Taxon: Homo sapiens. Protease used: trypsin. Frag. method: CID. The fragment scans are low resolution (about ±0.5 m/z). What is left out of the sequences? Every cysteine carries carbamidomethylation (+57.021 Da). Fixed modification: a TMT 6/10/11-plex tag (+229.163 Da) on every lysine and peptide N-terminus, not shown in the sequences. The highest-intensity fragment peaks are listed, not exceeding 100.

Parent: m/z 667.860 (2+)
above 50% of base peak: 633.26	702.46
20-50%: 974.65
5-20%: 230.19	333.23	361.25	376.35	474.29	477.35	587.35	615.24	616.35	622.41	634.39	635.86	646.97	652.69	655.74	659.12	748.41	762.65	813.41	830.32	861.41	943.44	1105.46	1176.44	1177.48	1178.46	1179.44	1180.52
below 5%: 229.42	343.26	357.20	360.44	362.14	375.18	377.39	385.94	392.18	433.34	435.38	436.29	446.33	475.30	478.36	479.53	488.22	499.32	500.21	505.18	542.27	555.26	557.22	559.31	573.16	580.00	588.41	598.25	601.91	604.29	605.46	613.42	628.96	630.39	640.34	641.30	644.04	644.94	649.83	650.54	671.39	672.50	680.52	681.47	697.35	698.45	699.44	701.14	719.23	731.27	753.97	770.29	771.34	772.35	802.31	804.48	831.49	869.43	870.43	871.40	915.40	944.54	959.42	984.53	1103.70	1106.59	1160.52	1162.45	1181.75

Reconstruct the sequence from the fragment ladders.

With a charge of 2+, the precursor at m/z 667.860 amounts to 1333.705 Da as a neutral molecule.

y series | from C-terminus | start H2O + H+ (19.018):
y ion 392.18: +373.16 = an unread stretch
y ion 505.18: +113.00 = L/I
y ion 633.26: +128.08 = Q
y ion 748.41: +115.15 = D
y ion 861.41: +113.00 = L/I
y ion 974.65: +113.24 = L/I
From the last y ion to the whole peptide (MH+): 360.06 = M with the terminal +229.16

Reading the b ions from the N-terminus, with a proton (1.007) as the start:
b1 361.25: +360.24 = M with the terminal +229.16
b2 474.29: +113.04 = L/I
b3 587.35: +113.06 = L/I
b4 702.46: +115.11 = D
b5 830.32: +127.86 = Q
b6 943.44: +113.12 = L/I
b7 1103.70: +160.26 = C(+57.02)
b8 1160.52: +56.82 = G
How far from the last b ion to MH+ minus water? 156.18 = R

Result: MLIDQLCGR, 1333.705 Da (calculated). The ladders do not distinguish L from I.

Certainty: 99%
Fragment matches:
* 702.46 = b4
* 633.26 = y5
* 974.65 = y8
* 474.29 = b2
* 616.35 = y5-NH3
* 361.25 = b1
* 587.35 = b3
* 830.32 = b5
* 659.12 = precursor-H2O++
* 861.41 = y7
* 748.41 = y6
* 943.44 = b6
* 615.24 = y5-H2O
* 813.41 = b5-NH3
* 634.39 = y5 M+1
* 333.23 = a1
* 1103.70 = b7
* 446.33 = a2
* 1160.52 = b8
* 505.18 = y4
* 831.49 = b5 M+1
* 392.18 = y3
* 559.31 = a3
* 944.54 = b6 M+1
* 475.30 = b2 M+1
* 588.41 = b3 M+1
* 362.14 = b1 M+1